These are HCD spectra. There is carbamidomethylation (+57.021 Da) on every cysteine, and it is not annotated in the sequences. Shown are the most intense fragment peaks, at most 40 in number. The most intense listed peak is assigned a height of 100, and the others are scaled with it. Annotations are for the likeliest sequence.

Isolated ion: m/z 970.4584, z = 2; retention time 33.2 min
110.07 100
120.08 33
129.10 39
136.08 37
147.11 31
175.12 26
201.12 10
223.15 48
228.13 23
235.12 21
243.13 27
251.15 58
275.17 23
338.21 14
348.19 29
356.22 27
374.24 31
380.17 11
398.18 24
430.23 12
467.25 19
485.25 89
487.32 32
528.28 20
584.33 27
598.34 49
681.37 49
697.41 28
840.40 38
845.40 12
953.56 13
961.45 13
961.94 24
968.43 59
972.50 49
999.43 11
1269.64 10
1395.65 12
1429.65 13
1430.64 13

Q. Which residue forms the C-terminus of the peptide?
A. K, that is, lysine.

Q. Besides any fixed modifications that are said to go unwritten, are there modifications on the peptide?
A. Modifications to report: none.

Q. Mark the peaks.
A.
147.11  y1 +K
348.19  y3 +SN
485.25  y4 +H
584.33  y5 +V
681.37  y6 +P
1269.64  y11
1429.65  y12 +C
398.18  b3 +YPH
840.40  b14++
129.10  y1-H2O
380.17  b3-H2O
961.45  p-H2O++
961.94  p-NH3++
201.12  internal-SI
235.12  internal-PH
110.07  immonium H
136.08  immonium Y

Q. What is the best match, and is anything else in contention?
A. YPHLCSICDLPVHSNK (0.99)